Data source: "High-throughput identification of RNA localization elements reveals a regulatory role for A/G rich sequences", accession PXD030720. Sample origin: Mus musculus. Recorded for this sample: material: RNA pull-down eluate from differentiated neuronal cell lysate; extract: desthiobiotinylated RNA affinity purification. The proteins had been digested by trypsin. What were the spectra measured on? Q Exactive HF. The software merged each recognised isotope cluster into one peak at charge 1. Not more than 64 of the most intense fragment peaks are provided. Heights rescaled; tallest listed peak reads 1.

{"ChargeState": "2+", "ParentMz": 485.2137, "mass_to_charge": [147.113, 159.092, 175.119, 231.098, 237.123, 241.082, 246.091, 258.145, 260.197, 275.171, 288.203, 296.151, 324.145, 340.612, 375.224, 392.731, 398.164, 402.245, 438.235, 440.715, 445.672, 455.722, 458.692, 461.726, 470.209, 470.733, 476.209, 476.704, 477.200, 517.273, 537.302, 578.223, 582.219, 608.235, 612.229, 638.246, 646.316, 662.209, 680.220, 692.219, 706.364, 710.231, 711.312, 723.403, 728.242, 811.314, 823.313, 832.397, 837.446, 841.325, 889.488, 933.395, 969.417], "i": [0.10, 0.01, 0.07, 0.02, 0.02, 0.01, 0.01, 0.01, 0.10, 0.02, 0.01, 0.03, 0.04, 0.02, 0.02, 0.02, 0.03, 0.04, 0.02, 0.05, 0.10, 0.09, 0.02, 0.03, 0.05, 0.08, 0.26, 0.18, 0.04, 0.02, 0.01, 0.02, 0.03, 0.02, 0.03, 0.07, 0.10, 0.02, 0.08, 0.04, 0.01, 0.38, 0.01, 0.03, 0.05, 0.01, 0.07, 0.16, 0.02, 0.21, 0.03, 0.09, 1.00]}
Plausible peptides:
1. SNDDYDLK | fair, 80%
Peak assignments: 147.113 y1, 260.197 y2, 375.224 y3, 476.209 precursor-H2O++, 692.219 b6-H2O, 710.231 b6, 823.313 b7, 969.417 precursor